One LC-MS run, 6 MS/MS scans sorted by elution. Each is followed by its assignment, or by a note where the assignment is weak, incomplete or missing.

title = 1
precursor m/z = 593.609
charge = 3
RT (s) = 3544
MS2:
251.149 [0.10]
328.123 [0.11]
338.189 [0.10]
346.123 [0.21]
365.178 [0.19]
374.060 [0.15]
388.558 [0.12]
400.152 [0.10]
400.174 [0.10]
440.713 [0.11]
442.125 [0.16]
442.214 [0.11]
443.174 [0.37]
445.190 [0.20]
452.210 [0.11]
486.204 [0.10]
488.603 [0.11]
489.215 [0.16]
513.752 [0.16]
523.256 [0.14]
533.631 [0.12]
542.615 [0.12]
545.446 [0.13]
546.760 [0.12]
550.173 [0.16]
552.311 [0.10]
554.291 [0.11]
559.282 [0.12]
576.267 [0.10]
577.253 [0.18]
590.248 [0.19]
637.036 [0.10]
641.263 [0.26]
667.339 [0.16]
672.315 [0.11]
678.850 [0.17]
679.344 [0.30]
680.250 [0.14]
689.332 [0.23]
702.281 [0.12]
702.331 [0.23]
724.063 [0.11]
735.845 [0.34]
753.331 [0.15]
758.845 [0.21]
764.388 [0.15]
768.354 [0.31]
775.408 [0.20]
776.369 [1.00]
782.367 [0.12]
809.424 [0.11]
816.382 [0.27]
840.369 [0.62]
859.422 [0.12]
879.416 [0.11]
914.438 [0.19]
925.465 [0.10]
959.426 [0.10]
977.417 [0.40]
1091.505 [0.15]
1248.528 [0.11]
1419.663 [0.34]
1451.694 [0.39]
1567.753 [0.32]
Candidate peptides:
* FPDTEVLHSLSC[Carbamidomethyl]M[Oxidation]AR (90%)
Matched peaks: {"753.331": "y6", "840.369": "y7", "977.417": "y8", "489.215": "y8++", "1419.663": "y12", "816.382": "y14++", "590.248": "b5", "513.752": "b9++", "689.332": "y6-CH4SO", "776.369": "y7-CH4SO", "959.426": "y8-H2O", "758.845": "y13-H2O++", "1567.753": "y14-CH4SO", "346.123": "internal DTE", "443.174": "internal PDTE", "445.190": "internal DTEV"}

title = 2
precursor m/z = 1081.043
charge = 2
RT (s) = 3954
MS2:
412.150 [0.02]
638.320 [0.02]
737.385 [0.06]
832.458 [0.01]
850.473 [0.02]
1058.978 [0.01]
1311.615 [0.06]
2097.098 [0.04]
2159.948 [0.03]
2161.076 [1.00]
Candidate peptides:
* TYM[Oxidation]LLVLPHEGASLQDTEK (60%)
Matched peaks: {"1311.615": "y12", "412.150": "b3", "638.320": "b5", "737.385": "b6", "850.473": "b7", "832.458": "b7-H2O", "2161.076": "p"}

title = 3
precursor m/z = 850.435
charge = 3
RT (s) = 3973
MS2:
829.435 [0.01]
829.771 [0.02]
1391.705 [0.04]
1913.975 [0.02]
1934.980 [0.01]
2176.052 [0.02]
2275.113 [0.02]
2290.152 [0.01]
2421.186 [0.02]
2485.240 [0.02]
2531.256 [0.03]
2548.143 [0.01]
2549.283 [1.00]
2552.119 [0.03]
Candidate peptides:
* KMNELGEEVKPHFM[Oxidation]AIFSAVQK (60%)
Matched peaks: {"1391.705": "y12", "2290.152": "y20", "2421.186": "y21", "2176.052": "b19", "2275.113": "b20", "2549.283": "p"}

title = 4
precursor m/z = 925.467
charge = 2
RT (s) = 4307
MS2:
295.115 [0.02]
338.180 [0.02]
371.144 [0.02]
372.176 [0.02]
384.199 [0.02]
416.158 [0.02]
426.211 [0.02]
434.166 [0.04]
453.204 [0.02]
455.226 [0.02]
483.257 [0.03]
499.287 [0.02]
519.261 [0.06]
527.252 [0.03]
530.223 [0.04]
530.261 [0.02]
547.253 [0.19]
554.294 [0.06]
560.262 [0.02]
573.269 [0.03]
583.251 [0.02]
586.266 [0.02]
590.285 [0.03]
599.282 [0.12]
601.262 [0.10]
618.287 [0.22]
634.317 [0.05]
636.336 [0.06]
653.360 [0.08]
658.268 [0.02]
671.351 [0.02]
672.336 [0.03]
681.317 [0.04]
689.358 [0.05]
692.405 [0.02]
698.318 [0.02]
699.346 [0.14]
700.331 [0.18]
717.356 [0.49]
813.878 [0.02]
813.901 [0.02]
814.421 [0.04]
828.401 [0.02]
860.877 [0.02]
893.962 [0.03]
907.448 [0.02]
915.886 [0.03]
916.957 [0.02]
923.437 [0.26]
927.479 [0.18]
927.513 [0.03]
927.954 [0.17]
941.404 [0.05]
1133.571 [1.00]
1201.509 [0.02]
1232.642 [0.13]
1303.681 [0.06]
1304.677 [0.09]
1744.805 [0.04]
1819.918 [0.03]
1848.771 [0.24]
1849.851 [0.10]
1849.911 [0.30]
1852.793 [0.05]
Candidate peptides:
* M[Oxidation]ATNLAVPIPQC[Carbamidomethyl]LSYR (99%)
Matched peaks: {"338.180": "y2", "698.318": "y5", "923.437": "y7", "1133.571": "y9", "1232.642": "y10", "1303.681": "y11", "434.166": "b4", "547.253": "b5", "618.287": "b6", "717.356": "b7", "814.421": "b8", "416.158": "b4-H2O", "483.257": "b5-CH4SO", "530.223": "b5-NH3", "554.294": "b6-CH4SO", "601.262": "b6-NH3", "653.360": "b7-CH4SO", "699.346": "b7-H2O", "700.331": "b7-NH3", "519.261": "a5", "689.358": "a7", "916.957": "p-NH3++", "1849.911": "p", "586.266": "internal PQC[Carbamidomethyl]LS", "1304.677": "y11 13C"}

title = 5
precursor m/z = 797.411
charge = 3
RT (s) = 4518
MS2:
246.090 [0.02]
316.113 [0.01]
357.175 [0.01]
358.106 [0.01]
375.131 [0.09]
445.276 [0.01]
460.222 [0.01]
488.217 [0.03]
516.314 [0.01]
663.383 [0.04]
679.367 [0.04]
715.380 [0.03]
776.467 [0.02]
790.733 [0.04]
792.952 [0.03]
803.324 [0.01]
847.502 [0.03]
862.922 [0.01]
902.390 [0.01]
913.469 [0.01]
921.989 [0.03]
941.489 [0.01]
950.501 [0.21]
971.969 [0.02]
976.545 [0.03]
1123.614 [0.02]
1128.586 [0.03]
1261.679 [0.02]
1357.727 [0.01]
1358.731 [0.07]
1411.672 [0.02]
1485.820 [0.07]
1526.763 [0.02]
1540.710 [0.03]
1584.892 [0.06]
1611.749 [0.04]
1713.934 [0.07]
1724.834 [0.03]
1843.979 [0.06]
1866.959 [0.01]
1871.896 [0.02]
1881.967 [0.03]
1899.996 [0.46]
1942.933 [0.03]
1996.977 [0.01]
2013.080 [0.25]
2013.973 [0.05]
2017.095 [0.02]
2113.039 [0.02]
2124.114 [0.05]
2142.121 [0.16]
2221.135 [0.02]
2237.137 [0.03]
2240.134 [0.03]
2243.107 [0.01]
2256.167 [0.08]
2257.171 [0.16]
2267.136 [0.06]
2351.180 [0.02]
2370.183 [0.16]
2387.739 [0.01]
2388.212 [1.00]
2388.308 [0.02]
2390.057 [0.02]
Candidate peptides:
* M[Oxidation]EELGTEVKPHFEAIFAAVQK (90%)
Matched peaks: {"445.276": "y4", "516.314": "y5", "663.383": "y6", "776.467": "y7", "847.502": "y8", "976.545": "y9", "1123.614": "y10", "1357.727": "y12", "679.367": "y12++", "1485.820": "y13", "1584.892": "y14", "792.952": "y14++", "1713.934": "y15"}

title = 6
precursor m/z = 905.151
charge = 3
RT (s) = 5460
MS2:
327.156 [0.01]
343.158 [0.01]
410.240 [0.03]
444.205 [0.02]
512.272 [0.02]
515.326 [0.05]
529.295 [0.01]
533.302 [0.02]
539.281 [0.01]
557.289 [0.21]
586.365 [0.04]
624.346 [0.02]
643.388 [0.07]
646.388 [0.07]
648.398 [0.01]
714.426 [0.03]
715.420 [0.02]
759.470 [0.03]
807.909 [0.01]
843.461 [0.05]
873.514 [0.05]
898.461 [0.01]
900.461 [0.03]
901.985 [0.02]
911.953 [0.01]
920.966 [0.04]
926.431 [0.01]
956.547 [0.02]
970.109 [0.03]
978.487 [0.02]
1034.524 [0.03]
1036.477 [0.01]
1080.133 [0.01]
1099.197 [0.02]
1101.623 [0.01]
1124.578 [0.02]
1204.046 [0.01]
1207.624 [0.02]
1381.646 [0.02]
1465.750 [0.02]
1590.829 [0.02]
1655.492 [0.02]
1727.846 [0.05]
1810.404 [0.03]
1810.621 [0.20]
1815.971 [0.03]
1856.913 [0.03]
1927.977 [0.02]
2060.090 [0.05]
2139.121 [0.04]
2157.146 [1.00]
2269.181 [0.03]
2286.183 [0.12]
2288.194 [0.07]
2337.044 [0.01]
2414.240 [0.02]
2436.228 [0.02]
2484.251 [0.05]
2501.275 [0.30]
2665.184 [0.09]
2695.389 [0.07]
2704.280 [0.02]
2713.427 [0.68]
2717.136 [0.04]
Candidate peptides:
* IVSQEPPFPKPNMFDINILSGTIR (99%)
Matched peaks: {"533.302": "y5", "646.388": "y6", "759.470": "y7", "873.514": "y8", "1101.623": "y10", "1590.829": "y14", "1815.971": "y16", "2060.090": "y18", "2157.146": "y19", "2286.183": "y20", "2414.240": "y21", "1207.624": "y21++", "2501.275": "y22", "557.289": "b5", "898.461": "b8", "1465.750": "b13", "1727.846": "b15", "920.966": "b16++", "1034.524": "b18++", "2139.121": "y19-H2O", "2269.181": "y20-NH3", "2484.251": "y22-NH3", "410.240": "b4-H2O", "539.281": "b5-H2O", "978.487": "b9-NH3", "911.953": "b16-H2O++", "529.295": "a5", "2713.427": "p", "343.158": "internal DIN", "444.205": "internal VSQE"}

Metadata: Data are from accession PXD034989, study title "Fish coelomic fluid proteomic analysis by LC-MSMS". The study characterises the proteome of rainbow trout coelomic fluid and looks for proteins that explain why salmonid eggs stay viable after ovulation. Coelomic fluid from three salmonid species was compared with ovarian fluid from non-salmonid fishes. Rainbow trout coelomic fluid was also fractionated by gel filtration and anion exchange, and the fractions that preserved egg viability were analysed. Digestion: trypsin. Recorded on timsTOF Pro.